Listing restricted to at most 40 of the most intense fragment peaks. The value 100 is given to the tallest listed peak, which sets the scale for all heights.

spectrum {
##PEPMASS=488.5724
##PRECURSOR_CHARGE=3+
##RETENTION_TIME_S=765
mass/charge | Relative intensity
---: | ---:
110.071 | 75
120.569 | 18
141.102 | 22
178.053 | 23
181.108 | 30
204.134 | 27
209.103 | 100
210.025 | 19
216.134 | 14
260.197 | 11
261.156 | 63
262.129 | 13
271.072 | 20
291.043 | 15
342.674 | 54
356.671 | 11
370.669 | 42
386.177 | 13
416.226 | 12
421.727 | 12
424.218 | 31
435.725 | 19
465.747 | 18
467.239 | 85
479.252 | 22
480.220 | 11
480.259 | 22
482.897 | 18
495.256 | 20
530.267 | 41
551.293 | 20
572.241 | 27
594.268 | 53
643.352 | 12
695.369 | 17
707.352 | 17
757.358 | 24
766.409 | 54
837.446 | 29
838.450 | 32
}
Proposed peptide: RNDADK(+57.02)INAM(+15.99)SR
Assignment confidence: 0.40
Observed mass: 1462.695 Da
Interpreted peaks: [(370.67, "b6-NH3++"), (386.18, "b3"), (416.23, "y4-CH4SO"), (435.73, "b7++"), (467.24, "p-CH4SO+++"), (480.22, "y4"), (482.90, "p-NH3+++"), (530.27, "y5-CH4SO"), (572.24, "b5"), (594.27, "y5"), (643.35, "y6-CH4SO"), (707.35, "y6"), (757.36, "b6")]

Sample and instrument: Source species: Caenorhabditis elegans. The sample: treatment: BS3 cross-linking; dose: 0.5 mM BS3; extract: in-gel trypsin digest of cross-linked bands. Enzyme used for proteolysis: trypsin. Data acquired on Orbitrap Ascend.